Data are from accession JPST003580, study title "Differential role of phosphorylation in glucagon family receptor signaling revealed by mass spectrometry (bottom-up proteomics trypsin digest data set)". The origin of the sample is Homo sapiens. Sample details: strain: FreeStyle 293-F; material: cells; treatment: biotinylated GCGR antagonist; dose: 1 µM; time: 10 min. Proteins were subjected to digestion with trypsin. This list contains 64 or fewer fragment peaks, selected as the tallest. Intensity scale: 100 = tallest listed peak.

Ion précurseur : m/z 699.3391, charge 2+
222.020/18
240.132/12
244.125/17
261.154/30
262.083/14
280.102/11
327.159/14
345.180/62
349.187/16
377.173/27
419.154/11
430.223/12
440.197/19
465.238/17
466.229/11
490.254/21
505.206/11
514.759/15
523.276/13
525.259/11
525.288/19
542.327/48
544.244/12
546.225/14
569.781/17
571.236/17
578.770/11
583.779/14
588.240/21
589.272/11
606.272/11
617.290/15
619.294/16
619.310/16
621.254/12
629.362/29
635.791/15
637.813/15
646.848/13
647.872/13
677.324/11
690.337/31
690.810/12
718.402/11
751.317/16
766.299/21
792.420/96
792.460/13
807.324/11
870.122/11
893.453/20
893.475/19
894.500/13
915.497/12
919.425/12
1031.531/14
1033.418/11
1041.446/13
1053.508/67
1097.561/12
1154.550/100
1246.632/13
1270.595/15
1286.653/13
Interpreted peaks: 261.154 is y2, 542.327 is y5, 629.362 is y6, 792.420 is y7, 893.475 is y8, 1053.508 is y9, 1154.550 is y10, 244.125 is b2, 345.180 is b3, 505.206 is b4, 588.240 is b5-H2O, 751.317 is b6-H2O, 690.337 is parent-H2O++, 262.083 is int(TC(+57.02))
Call: (+57.02)-SVTC(+57.02)TYSPALNK
Confidence: fair